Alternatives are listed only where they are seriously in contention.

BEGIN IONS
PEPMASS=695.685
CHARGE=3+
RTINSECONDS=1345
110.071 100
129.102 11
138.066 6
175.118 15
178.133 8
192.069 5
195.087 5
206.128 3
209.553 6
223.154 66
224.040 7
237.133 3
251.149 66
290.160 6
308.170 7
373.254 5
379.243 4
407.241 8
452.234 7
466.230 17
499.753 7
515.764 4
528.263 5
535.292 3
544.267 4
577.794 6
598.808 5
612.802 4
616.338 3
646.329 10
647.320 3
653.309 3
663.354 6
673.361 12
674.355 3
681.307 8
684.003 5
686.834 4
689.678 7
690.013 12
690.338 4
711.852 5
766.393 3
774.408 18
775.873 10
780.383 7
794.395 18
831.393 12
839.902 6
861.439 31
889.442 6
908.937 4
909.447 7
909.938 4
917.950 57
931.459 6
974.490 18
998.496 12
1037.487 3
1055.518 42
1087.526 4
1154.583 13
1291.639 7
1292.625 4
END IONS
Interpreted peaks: 175.12 y1; 373.25 y3; 616.34 y6; 673.36 y7; 774.41 y8; 861.44 y9; 998.50 y10; 499.75 y10++; 1055.52 y11; 528.26 y11++; 1154.58 y12; 577.79 y12++; 1291.64 y13; 646.33 y13++; 711.85 y14++; 775.87 y16++; 839.90 y17++; 889.44 y18++; 917.95 y19++; 974.49 y20++; 251.15 b2; 308.17 b3; 407.24 b4; 535.29 b5; 663.35 b7; 794.40 b8; 931.46 b9; 466.23 b9++; 515.76 b10++; 544.27 b11++; 612.80 b12++; 831.39 y17-NH3++; 908.94 y19-H2O++; 290.16 b3-H2O; 647.32 b13-H2O++; 223.15 a2; 379.24 a4; 689.68 prec-H2O+++; 690.01 prec-NH3+++; 195.09 int(GH); 237.13 int(HV); 110.07 imm(H)
Interpretation: HLGVQGAMHVGHSTGGGEVVR 99%
Calculated mass: 2084.0334 Da | Intensity explained: 85% | Bond coverage: 16 of 20 | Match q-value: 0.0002 | Neutral mass: 2084.033 Da | Residues the ladder does not order: G6-A7, G16-E18

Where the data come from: Digested with trypsin. These spectra were measured on Q Exactive HF.